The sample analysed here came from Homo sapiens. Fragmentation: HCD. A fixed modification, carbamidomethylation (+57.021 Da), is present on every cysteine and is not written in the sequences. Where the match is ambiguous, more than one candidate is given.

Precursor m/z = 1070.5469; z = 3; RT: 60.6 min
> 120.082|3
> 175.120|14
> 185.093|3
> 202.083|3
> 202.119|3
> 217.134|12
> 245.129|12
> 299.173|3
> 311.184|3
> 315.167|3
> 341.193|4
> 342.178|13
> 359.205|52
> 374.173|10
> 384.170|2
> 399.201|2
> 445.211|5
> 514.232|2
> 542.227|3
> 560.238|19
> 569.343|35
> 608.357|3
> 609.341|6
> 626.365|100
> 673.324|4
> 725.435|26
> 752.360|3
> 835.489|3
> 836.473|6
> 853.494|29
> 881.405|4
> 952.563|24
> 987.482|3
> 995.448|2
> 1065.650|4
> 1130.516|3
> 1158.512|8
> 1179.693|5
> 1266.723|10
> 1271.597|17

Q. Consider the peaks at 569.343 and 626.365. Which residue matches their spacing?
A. That is a gap of 57.022, so it matches glycine (G) (residue mass 57.021).

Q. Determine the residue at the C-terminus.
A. Arginine, written R.

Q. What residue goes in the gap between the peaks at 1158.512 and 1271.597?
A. The residue mass of leucine or isoleucine (L/I) is 113.084, which matches the gap of 113.085.

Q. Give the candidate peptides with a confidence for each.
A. GVDTLEHEGGYLPFEADISNLVQVGPLPSR
Confidence in the match: 99%

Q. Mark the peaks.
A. 120.082 (immonium F), 175.120 (y1), 185.093 (internal PS), 202.083 (internal SN), 245.129 (y2-NH3), 315.167 (internal ISN), 341.193 (y3-H2O), 342.178 (y3-NH3), 359.205 (y3), 374.173 (internal PFE), 445.211 (internal PFEA), 560.238 (internal PFEAD), 569.343 (y5), 608.357 (y6-H2O), 609.341 (y6-NH3), 626.365 (y6), 673.324 (internal PFEADI), 725.435 (y7), 752.360 (b7), 835.489 (y8-H2O), 836.473 (y8-NH3), 853.494 (y8), 881.405 (b8), 952.563 (y9), 995.448 (b10), 1065.650 (y10), 1130.516 (a11), 1158.512 (b11), 1179.693 (y11), 1266.723 (y12), 1271.597 (b12)

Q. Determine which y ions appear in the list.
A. y1, y3, y5, y6, y7, y8, y9, y10, y11 and y12.

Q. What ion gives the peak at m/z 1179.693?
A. The annotation at m/z 1179.693 is y11, which stands for the last 11 residues (NLVQVGPLPSR), charge 1+.

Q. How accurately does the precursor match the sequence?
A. The theoretical m/z is 1070.5420, which gives an error of +4.6 ppm.

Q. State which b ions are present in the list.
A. b7, b8, b10, b11 and b12.